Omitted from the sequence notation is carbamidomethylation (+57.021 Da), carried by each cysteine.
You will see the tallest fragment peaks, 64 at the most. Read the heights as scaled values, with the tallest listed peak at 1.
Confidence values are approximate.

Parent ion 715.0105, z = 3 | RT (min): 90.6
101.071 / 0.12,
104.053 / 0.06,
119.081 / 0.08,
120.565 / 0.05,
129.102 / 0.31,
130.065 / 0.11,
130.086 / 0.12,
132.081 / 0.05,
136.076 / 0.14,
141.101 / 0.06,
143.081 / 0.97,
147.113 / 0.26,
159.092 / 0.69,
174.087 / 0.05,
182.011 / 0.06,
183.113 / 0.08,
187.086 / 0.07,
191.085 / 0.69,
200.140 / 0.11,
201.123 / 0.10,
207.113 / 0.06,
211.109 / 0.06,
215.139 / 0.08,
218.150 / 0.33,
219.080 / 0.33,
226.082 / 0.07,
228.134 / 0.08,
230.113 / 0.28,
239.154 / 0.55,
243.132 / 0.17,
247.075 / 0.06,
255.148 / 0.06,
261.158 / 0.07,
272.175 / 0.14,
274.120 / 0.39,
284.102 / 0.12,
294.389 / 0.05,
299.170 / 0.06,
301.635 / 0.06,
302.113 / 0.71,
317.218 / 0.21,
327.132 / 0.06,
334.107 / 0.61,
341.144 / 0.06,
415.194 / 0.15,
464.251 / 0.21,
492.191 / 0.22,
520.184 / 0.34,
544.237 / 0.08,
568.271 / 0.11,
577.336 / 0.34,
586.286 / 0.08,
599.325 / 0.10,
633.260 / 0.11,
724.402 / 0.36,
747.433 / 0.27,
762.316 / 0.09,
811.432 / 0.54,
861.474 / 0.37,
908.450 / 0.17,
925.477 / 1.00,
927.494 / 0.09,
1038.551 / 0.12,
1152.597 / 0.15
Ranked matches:
  SMDWIETQNLNSFLM[Oxidation]VAK: 99%
Chemical formula: C94H147N23O30S2
Monoisotopic mass: 2142.0126 Da
Bonds covered: 15 of 17
Precursor neutral mass: 2142.010 Da
Stretches of unproven order: S1-M2, T7-Q8
Peak annotations: 925.477 [y8], 302.113 [int(DW)], 191.085 [a2], 159.092 [immonium W], 334.107 [b3], 811.432 [y7], 274.120 [int(DW-CO)], 861.474 [y8-CH4SO], 724.402 [y6], 577.336 [y5], 520.184 [b4], 219.080 [b2], 218.150 [y2], 129.102 [y1-H2O], 230.113 [int(TQ)], 747.433 [y7-CH4SO], 147.113 [y1], 492.191 [a4], 464.251 [y4], 317.218 [y3], 243.132 [int(IE)], 908.450 [y8-NH3], 1152.597 [y10], 415.194 [int(DWI)], 1038.551 [y9], 130.086 [y1-NH3], 101.071 [immonium Q], 200.140 [y2-H2O], 633.260 [b5], 201.123 [y2-NH3], 762.316 [b6], 215.139 [int(IE-CO)], 228.134 [int(NL)], 544.237 [int(DWIE)], 261.158 [int(FL)], 104.053 [immonium M], 247.075 [int(MD)]

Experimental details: The sample was prepared from Drosophila melanogaster. Sample details: strain: w1118; material: sperm from seminal vesicles; time: 7 days old; medium: cornmeal medium. Protease: trypsin. The spectra were recorded on Q Exactive.